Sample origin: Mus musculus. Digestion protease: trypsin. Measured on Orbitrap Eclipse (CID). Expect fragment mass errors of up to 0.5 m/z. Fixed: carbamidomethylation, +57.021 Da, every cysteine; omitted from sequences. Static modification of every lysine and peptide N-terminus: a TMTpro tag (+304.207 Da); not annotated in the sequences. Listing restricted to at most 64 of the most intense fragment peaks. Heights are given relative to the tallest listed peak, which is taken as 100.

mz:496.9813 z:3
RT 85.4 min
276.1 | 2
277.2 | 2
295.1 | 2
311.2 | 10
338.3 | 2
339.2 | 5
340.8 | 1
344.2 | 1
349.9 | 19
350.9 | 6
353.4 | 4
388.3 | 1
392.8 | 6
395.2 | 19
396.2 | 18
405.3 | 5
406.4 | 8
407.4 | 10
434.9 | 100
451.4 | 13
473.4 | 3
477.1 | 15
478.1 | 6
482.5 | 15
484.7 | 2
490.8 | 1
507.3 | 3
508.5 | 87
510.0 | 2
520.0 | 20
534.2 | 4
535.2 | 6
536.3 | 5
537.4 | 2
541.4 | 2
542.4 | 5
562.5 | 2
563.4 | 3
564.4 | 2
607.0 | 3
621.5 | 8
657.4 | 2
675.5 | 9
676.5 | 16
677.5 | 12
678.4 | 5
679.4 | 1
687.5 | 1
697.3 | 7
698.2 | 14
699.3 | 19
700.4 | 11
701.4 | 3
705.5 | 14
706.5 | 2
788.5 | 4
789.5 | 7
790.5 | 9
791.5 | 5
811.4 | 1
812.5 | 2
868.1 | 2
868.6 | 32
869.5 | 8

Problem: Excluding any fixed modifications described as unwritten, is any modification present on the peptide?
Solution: No, nothing to report.

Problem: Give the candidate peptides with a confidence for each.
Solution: SVTIYLGK
Conf.: 0.95

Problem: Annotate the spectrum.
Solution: 451.4 -> y1, 508.5 -> y2, 621.5 -> y3, 311.2 -> y3++, 392.8 -> y4++, 705.5 -> b4, 353.4 -> b4++, 868.6 -> b5, 434.9 -> b5++, 520.0 -> b7++, 473.4 -> b2-H2O, 482.5 -> b6-H2O++, 706.5 -> b4 M+1, 869.5 -> b5 M+1

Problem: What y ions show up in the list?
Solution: y1, y2, y3 and y4.

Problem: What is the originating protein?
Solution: S-arrestin (Sag, P20443), residues 22 to 29.

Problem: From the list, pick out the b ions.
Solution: b4, b5 and b7.

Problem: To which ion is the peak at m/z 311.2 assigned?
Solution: That's y3++ at m/z 311.2, in other words the last 3 residues (LGK), charge 2+.